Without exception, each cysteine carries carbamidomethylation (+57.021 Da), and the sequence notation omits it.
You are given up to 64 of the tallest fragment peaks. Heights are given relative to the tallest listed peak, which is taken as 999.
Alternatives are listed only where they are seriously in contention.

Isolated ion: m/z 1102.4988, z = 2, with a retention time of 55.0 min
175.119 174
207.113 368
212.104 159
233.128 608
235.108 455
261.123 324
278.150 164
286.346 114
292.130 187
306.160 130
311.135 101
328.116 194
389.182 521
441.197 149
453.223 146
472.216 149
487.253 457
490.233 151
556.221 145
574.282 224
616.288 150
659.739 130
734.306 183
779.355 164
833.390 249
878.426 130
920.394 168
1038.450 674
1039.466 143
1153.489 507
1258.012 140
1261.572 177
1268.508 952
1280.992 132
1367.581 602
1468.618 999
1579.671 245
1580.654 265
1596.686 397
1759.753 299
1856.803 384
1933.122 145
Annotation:
y_1	175.12
y_2	306.16
y_3	453.22
y_4	616.29
y_5	779.36
y_6	878.43
y_7	1038.45
y_8	1153.49
y_9	1268.51
y_10	1367.58
y_11	1468.62
y_12	1596.69
y_13	1759.75
y_14	1856.80
b_2	235.11
y_12-NH3	1579.67
y_14-NH3++	920.39
a_2	207.11
internal PY-CO	233.13
internal PY	261.12
internal YQ	292.13
internal PYQ	389.18
internal PYQT	490.23
Best candidate: YALPYQTVDDCVYYFMR, 99%
Calculated monoisotopic mass: 2202.9754 Da; Mass error: +3.4 ppm; Protein's organism: Saccharomyces cerevisiae; Neutral mass: 2202.983 Da; Residues whose order the peaks leave open: Y1-A2

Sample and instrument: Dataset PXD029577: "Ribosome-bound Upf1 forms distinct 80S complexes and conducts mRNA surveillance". In terms of species, the sample is from Saccharomyces cerevisiae. Experimental condition: method: Orbitrap Fusion Lumos, C-terminal FLAG tag dataset. Protein cleavage by trypsin.